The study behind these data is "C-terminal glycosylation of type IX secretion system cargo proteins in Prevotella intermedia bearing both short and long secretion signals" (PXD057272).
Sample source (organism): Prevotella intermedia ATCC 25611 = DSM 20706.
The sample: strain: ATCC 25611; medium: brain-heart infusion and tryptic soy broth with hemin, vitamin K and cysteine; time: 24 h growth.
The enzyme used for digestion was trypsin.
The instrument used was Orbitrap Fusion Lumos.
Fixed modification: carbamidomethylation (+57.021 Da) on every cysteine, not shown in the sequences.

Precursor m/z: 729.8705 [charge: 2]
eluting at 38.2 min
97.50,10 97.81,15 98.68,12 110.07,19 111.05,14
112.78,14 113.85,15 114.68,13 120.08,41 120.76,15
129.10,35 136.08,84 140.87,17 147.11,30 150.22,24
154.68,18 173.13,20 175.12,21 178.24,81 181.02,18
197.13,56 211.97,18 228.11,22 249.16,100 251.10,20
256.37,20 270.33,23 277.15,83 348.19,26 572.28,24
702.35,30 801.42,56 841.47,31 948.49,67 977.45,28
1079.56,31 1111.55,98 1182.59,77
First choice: IYAYFVNEQGVR
Est. probability: 99%
PTMs: none; Formula: C68H99N17O19; Theoretical neutral mass: 1457.7303 Da; Mass error: -2.6 ppm; Bond coverage: 6 of 11; Measured neutral mass: 1457.726 Da
Fragment annotation: 249.16 a2, 1111.55 y9, 136.08 immonium Y, 277.15 b2, 1182.59 y10, 948.49 y8, 801.42 y7, 120.08 immonium F, 702.35 y6, 348.19 b3, 175.12 y1